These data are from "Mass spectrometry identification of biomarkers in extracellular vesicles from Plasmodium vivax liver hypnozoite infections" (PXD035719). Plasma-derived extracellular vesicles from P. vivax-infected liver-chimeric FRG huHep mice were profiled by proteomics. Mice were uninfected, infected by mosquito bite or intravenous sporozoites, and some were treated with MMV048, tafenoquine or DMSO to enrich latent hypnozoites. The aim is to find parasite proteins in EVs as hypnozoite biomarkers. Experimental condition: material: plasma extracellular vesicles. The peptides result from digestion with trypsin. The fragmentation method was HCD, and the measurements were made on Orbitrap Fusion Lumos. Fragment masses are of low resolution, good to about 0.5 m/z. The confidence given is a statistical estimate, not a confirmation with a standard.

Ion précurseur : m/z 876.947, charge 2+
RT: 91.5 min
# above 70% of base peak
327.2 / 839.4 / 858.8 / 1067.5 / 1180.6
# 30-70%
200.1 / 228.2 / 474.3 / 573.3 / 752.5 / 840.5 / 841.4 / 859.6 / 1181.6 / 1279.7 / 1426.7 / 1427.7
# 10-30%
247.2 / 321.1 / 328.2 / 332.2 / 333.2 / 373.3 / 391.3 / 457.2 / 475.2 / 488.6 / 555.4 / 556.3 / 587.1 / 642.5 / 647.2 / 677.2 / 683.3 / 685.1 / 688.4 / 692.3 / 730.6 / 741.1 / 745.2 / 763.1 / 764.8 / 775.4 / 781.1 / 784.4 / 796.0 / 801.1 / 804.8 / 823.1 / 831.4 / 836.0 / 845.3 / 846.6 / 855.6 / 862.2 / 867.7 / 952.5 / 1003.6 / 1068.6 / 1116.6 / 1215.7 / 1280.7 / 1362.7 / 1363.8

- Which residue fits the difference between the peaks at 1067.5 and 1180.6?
  The two peaks differ by 113.1; this matches leucine or isoleucine (L/I), residue mass 113.1.

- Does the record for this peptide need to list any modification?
  Yes (oxidation on M12).

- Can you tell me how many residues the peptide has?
  Its length is 16 residues.

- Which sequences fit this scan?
  NLVFVIDISGSM(ox)EGQK
How sure: very high, 99%

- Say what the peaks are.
  332.2  y3
752.5  y7
839.4  y8
952.5  y9
1067.5  y10
1180.6  y11
1279.7  y12
1426.7  y13
228.2  b2
327.2  b3
474.3  b4
573.3  b5
457.2  b4-NH3
555.4  b5-H2O
556.3  b5-NH3
784.4  b7-NH3
200.1  a2
475.2  b4 M+1
840.5  y8 M+1
1068.6  y10 M+1
1181.6  y11 M+1
1280.7  y12 M+1
1427.7  y13 M+1

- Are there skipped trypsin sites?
  No site was missed.

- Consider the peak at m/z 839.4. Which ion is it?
  m/z 839.4 is identified as y8, representing the last 8 residues (SGSMEGQK), charge 1+.

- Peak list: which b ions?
  b2, b3, b4 and b5.